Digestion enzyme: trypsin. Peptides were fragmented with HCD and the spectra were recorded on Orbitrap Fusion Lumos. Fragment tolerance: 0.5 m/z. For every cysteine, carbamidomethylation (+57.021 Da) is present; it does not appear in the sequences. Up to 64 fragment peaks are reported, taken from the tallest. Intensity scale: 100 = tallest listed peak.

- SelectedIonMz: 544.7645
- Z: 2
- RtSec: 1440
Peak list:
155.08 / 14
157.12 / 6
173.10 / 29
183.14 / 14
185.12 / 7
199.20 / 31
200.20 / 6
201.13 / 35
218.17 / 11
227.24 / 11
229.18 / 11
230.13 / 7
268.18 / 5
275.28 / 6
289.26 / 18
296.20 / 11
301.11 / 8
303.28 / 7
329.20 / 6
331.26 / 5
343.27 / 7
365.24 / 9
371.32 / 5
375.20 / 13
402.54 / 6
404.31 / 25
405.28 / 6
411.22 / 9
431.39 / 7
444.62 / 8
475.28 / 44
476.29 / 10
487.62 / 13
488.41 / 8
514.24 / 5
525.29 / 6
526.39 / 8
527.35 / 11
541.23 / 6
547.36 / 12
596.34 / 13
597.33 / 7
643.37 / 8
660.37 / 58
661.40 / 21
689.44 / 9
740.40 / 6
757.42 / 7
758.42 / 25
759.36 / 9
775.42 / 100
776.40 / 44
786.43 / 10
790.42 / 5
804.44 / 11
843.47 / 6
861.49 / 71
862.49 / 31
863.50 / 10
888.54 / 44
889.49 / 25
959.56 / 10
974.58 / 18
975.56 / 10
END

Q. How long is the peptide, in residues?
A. Length: 11 residues.

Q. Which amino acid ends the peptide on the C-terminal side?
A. Lysine, symbol K.

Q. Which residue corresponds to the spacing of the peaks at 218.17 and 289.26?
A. Observed 71.09, residue mass 71.04, matched to alanine (A).

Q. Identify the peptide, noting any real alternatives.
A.
  EALDNAADAAK - 0.99

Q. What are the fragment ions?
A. y2 at 218.17; y3 at 289.26; y4 at 404.31; y5 at 475.28; y7 at 660.37; y8 at 775.42; y9 at 888.54; y10 at 959.56; b2 at 201.13; y7-NH3 at 643.37; y8-H2O at 757.42; y8-NH3 at 758.42; b2-H2O at 183.14; b3-H2O at 296.20; b4-H2O at 411.22; b5-H2O at 525.29; b6-H2O at 596.34; a2 at 173.10; a9 at 843.47; y4 isotope at 405.28; y5 isotope at 476.29; y7 isotope at 661.40; y8-NH3 isotope at 759.36; y8 isotope at 776.40; y9 isotope at 889.49

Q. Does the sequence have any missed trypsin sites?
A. None present.

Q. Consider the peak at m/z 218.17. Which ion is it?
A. m/z 218.17 = y2; the last 2 residues (AK), charge 1+.